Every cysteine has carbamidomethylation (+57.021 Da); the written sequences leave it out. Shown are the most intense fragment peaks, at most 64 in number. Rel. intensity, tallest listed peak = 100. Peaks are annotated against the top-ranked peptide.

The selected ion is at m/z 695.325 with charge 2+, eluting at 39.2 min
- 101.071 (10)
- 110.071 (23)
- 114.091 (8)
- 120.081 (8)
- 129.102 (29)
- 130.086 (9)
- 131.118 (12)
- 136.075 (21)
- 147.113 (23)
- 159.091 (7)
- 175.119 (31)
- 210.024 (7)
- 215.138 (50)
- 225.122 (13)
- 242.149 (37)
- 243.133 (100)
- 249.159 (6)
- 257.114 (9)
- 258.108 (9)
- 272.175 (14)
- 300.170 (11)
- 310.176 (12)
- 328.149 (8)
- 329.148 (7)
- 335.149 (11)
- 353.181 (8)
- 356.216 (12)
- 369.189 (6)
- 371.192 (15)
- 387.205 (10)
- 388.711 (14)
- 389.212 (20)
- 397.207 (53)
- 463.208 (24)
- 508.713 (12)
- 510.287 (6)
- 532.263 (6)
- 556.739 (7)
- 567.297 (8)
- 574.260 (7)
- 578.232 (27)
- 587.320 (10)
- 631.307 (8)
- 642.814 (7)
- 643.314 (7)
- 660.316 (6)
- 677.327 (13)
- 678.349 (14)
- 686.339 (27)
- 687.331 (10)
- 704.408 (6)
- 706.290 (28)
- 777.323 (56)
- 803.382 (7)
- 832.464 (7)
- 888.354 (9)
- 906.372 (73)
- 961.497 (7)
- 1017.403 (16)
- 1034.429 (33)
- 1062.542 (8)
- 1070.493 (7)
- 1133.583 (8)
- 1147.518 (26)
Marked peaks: 101.071: Q immonium, 175.119: y_1, 215.138: a_2, 225.122: b_2-18, 242.149: internal LQ, 243.133: b_2, 258.108: internal QE, 335.149: y_2, 353.181: internal ELQ-18, 356.216: b_3, 371.192: internal ELQ, 463.208: y_3, 508.713: y_8-18^2, 574.260: y_9^2, 578.232: y_4, 706.290: y_5, 777.323: y_6, 888.354: y_7-18, 906.372: y_7, 1017.403: y_8-17, 1034.429: y_8, 1147.518: y_9
Potential peptides:
  LELQEAQDQCR	99%
Mods: only the fixed ones | Formula: C55H92N18O22S | Calculated monoisotopic mass: 1388.6354 Da | Backbone bonds with an ion: 9 of 10 | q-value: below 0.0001

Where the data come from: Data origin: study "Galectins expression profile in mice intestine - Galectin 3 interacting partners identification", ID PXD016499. Sample: Mus musculus. Sample details: strain: C57BL/6; material: jejunum enterocytes. Enzymatic digestion was performed using trypsin. Fragment ions were generated by HCD.